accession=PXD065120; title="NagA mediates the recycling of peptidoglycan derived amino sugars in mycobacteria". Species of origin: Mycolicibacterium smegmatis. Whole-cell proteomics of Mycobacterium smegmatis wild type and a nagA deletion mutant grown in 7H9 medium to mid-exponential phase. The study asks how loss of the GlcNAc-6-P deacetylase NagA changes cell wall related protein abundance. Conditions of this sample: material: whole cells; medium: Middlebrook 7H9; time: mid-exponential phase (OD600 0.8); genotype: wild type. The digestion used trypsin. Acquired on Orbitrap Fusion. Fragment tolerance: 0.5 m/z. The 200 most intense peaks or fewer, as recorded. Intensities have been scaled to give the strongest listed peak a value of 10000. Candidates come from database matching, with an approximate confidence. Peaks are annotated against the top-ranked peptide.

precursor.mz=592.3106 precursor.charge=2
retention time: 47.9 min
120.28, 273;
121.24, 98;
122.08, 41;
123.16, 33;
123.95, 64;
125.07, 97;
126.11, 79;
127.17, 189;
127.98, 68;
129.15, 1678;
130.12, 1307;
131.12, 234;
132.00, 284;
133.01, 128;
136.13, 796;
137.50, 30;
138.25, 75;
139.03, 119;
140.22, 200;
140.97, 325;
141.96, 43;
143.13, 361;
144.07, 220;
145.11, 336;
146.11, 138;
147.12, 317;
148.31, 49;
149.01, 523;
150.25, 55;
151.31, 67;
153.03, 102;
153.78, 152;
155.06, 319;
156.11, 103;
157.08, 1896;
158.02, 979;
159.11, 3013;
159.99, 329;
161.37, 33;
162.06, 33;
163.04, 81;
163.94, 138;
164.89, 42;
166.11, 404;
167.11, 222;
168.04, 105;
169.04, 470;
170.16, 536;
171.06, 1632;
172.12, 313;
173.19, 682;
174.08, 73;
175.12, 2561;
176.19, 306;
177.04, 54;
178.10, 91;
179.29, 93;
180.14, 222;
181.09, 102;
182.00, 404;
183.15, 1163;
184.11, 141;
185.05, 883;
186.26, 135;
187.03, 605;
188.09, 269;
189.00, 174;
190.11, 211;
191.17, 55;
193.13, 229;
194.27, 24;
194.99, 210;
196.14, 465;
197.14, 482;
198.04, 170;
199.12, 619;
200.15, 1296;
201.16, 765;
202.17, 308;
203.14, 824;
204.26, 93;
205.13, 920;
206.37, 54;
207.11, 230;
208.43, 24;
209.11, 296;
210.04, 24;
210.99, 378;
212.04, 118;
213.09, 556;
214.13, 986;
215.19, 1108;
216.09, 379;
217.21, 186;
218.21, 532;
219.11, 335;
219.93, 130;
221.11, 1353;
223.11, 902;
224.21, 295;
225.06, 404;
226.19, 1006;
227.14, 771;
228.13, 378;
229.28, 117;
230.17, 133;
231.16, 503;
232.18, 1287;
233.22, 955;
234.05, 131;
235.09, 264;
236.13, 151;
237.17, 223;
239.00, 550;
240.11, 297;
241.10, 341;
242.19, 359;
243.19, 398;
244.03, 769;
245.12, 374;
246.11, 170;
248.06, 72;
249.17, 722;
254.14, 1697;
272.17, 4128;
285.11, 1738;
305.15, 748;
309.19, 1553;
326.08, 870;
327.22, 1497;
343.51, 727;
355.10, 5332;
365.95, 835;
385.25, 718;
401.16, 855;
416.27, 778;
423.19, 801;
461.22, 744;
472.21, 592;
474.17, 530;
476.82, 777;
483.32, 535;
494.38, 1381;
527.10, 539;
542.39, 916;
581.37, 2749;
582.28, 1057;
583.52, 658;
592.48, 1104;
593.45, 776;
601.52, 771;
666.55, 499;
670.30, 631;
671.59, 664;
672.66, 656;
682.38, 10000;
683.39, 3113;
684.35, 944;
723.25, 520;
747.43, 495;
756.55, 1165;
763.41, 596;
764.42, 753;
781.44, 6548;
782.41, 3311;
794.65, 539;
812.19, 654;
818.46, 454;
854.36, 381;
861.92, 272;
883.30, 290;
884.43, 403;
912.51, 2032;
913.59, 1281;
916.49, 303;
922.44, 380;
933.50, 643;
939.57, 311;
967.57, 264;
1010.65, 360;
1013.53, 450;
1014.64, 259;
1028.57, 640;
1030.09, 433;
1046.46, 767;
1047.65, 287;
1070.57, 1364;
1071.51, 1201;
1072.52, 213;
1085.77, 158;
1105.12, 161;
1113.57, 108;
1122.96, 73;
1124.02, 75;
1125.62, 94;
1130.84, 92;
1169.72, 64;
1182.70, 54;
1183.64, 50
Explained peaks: 143.13 a2, 157.08 y1-H2O, 171.06 b2, 175.12 y1, 254.14 b3-H2O, 272.17 b3, 305.15 y2-NH3, 385.25 b4-H2O, 423.19 y3, 494.38 y4, 581.37 y5, 582.28 y5 iso1, 682.38 y6, 683.39 y6 iso1, 763.41 y7-H2O, 764.42 y7-NH3, 781.44 y7, 782.41 y7 iso1, 912.51 y8, 913.59 y8 iso1, 1013.53 y9, 1014.64 y9 iso1, 1070.57 y10
Hits:
1. LGTMVTSATFR | 99%
Monoisotopic mass: 1182.6067 Da
Precursor error: -0.0 ppm
Explained intensity: 37%
Backbone bonds with an ion: 9 of 10
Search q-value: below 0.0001
Taxon: Mycolicibacterium smegmatis
Observed mass: 1182.607 Da
Order not fixed by the main ion series: T9-F10